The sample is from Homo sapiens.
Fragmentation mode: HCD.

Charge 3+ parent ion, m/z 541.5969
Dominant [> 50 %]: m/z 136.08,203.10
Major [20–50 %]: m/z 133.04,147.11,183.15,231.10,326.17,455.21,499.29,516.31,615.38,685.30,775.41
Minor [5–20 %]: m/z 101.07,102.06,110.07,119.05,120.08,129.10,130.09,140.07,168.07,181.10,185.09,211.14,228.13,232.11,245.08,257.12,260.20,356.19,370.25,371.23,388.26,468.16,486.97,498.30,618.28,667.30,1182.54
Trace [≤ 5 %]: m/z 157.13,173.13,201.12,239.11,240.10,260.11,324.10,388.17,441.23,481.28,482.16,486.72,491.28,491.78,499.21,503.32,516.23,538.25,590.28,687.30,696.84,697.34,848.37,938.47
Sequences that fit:
1. TEPIDEYC[+57.0215]VQQLK: almost certain, 99%
Modifications: carbamidomethylation on C8
Formula: C70H111N17O25S
Calculated monoisotopic mass: 1621.7658 Da
Error: +1.9 ppm
Cleavages seen: 9 of 12
Residues the ladder does not order: T1-E2, P3-I4, D5-E6
Peak annotations:
101.07  imm Q
102.06  imm E
129.10  y1-H2O
130.09  y1-NH3
133.04  imm C(cam)
136.08  imm Y
147.11  y1
183.15  internal PI-CO
203.10  a2
211.14  internal PI
228.13  internal VQ
231.10  b2
232.11  internal C[+57.0215]V-CO
245.08  internal DE
257.12  internal QQ
260.11  internal C[+57.0215]V
260.20  y2
324.10  internal YC[+57.0215]
326.17  internal PID
356.19  internal VQQ
370.25  y3-H2O
371.23  y3-NH3
388.17  internal C[+57.0215]VQ
388.26  y3
441.23  b4
455.21  internal EPID
498.30  y4-H2O
499.29  y4-NH3
516.31  y4
538.25  b5-H2O
615.38  y5
618.28  internal PIDEY
667.30  b6-H2O
685.30  b6
696.84  y11++
697.34  y11++ isotope
775.41  y6
848.37  b7
938.47  y7
1182.54  y9